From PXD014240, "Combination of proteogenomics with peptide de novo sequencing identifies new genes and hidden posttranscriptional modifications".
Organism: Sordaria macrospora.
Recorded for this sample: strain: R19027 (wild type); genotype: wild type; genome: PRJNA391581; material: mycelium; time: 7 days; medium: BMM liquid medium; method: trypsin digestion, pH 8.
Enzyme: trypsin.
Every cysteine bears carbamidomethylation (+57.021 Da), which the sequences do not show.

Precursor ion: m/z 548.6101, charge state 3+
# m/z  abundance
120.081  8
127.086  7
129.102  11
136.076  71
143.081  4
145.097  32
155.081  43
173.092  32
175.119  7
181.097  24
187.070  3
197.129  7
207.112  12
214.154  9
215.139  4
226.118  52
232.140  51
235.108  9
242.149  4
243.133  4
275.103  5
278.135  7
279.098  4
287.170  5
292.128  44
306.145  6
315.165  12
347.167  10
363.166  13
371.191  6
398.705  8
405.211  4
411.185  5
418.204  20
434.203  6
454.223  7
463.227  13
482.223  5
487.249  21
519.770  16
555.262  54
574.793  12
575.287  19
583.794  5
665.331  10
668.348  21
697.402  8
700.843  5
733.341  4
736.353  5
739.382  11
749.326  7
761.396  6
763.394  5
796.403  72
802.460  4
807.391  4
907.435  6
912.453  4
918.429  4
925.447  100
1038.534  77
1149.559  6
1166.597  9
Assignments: 175.119 y1, 232.140 y2, 347.167 y3, 418.204 y4, 555.262 y5, 278.135 y5^2, 668.348 y6, 739.382 y7, 796.403 y8, 398.705 y8^2, 925.447 y9, 463.227 y9^2, 1038.534 y10, 519.770 y10^2, 1166.597 y11, 583.794 y11^2, 665.331 y12^2, 700.843 y13^2, 173.092 b2, 315.165 b4, 907.435 y9-H2O, 454.223 y9-H2O^2, 1149.559 y11-NH3, 574.793 y11-H2O^2, 575.287 y11-NH3^2, 155.081 b2-H2O, 226.118 b3-H2O, 145.097 a2, 287.170 a4, 143.081 int AA, 187.070 int EG, 207.112 int AY-CO, 214.154 int QI-CO, 215.139 int IE-CO, 235.108 int AY, 242.149 int QI, 243.133 int IE, 292.128 int YQ, 306.145 int AAY, 363.166 int AYQ, 371.191 int QIE, 405.211 int YQI, 434.203 int AAYQ, 136.076 immonium Y
First choice: ATAAYQIEGAIHADGR
Estimated confidence: 0.99
PTMs: none | Calculated mass: 1642.8063 Da | Precursor mass error: +1.3 ppm | Cleavages seen: 14 of 15 | Source protein: beta-glucosidase (SMACR_02293, A0A8S8ZHS7) | Location: 12-27 | Protein's organism: Sordaria macrospora | Peptide ends: one end was not made by the enzyme | Order not shown by the fragments: A1-T2